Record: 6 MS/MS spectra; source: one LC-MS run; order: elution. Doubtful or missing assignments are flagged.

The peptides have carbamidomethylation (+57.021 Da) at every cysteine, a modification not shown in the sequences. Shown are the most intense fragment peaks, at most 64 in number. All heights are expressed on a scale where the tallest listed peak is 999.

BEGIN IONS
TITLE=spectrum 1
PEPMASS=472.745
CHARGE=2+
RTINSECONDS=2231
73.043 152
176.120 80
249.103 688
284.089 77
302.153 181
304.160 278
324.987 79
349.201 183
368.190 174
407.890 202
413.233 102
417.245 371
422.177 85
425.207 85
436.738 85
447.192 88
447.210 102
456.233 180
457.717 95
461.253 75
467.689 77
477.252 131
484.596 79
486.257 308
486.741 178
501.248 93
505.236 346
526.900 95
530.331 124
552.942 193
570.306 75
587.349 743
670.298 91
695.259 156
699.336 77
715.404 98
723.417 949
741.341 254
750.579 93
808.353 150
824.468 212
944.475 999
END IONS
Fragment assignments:
304.16,y2
417.25,y3
530.33,y4
587.35,y5
715.40,y6
349.20,y6-H2O(2+)
944.48,prec
Possible peptides:
#1 GGDQGLIER (prob. 99%)
Modified residues: none
Precursor neutral mass: 943.475 Da

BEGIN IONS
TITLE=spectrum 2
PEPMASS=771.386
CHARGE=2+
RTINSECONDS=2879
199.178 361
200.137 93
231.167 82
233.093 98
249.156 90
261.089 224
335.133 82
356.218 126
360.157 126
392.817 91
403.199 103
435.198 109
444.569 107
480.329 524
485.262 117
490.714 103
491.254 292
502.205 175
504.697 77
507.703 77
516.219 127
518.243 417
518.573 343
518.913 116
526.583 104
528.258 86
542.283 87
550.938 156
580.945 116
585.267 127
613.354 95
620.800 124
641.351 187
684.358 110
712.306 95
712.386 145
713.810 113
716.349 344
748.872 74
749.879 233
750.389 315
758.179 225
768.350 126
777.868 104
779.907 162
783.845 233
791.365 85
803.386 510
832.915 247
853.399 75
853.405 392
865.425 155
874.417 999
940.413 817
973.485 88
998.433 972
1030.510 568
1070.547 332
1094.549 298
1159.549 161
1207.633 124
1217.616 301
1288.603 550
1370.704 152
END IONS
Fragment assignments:
853.41,y7
1094.55,y9
1207.63,y10
1370.70,y11
335.13,b3
Possible peptides:
#1 GNYILQPDIHEDK (prob. 90%)
Modified residues: none
Precursor neutral mass: 1540.757 Da

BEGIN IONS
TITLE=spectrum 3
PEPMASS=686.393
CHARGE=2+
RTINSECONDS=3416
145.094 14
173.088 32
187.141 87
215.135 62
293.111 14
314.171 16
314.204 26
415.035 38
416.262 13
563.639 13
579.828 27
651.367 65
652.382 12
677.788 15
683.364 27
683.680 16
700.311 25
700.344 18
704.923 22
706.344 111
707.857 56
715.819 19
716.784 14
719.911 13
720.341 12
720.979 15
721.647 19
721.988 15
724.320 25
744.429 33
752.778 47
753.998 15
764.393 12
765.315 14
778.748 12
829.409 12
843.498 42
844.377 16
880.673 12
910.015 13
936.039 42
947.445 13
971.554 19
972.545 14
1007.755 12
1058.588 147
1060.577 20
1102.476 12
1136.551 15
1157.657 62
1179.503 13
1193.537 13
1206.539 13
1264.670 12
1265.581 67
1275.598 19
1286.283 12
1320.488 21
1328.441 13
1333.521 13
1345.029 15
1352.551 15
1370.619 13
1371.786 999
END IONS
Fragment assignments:
744.43,y6
843.50,y7
971.55,y8
1058.59,y9
1157.66,y10
314.20,b3
1371.79,prec
Possible peptides:
#1 TLVSQVQENIIK (prob. 90%)
Modified residues: none
Precursor neutral mass: 1370.771 Da

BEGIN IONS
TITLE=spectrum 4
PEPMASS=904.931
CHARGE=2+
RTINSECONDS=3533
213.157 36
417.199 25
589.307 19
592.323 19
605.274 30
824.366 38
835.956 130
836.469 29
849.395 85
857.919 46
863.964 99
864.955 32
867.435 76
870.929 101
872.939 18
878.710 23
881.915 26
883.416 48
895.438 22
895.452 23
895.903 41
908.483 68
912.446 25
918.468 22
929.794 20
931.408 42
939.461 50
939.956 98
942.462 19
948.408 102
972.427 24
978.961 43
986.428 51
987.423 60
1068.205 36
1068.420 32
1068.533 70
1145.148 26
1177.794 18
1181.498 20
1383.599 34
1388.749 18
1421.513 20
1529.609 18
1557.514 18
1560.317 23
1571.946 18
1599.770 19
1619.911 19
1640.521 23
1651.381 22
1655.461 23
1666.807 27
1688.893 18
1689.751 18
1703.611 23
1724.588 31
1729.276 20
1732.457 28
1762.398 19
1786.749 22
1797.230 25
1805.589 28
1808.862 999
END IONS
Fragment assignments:
1068.42,y8
1181.50,y9
1383.60,y11
1808.86,prec
Possible peptides:
#1 ALAGITTICLEEDSCR (prob. 60%)
Precursor neutral mass: 1807.847 Da

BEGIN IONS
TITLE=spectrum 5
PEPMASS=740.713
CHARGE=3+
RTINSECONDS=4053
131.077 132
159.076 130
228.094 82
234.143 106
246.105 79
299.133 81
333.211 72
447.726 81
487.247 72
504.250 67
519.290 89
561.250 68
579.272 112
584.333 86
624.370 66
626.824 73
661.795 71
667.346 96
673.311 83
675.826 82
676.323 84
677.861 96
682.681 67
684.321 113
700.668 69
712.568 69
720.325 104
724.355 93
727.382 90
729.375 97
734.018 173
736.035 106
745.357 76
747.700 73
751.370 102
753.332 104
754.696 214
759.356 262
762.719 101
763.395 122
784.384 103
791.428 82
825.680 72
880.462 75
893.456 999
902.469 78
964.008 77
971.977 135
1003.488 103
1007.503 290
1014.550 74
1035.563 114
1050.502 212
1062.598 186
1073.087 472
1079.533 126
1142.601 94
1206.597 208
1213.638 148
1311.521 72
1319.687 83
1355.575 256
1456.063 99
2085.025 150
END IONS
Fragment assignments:
234.14,y2
333.21,y3
519.29,y4
893.46,y7
1007.50,y8
504.25,y8(2+)
1206.60,y10
1319.69,y11
159.08,b2
246.11,b3
487.25,b6
1014.55,b11
1142.60,b12
1213.64,b13
228.09,b3-H2O
299.13,b4-H2O
784.38,b9-H2O
Possible peptides:
#1 SASAGLDTVVLQANPNYWVSK (prob. 99%)
Modified residues: none
Precursor neutral mass: 2219.117 Da

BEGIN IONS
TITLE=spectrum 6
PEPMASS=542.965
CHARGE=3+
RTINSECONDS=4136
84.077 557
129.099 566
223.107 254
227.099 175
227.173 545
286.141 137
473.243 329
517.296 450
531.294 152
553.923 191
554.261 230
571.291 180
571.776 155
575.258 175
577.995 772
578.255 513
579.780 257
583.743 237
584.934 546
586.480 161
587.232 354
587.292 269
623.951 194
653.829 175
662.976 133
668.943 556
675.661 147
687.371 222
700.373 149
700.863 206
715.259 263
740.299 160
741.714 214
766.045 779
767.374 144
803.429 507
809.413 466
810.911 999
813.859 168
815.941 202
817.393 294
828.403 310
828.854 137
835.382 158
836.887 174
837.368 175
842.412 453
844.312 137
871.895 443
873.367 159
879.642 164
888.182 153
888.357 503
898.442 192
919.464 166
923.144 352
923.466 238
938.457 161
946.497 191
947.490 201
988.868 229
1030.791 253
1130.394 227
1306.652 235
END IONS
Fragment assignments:
473.24,y4
587.29,y5
700.37,y6
946.50,y8
700.86,y12(2+)
227.17,b2
Possible peptides:
#1 ILIPEDFVLNPSNR (prob. 90%)
Modified residues: none
Precursor neutral mass: 1625.873 Da

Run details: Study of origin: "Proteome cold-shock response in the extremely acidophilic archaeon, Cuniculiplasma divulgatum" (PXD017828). The analysed material came from Cuniculiplasma divulgatum. Cells bead-beaten in ammonium bicarbonate with protease inhibitors; RapiGest denaturation, DTT/iodoacetamide, overnight trypsin digestion; glycophosphorylase B standard spiked; nanoACQUITY UPLC with SYNAPT G2-Si label-free quantification. Sample conditions: strain: S5 (JCM 30642T); material: cells; medium: modified DSMZ medium 88. The proteins underwent trypsin digestion.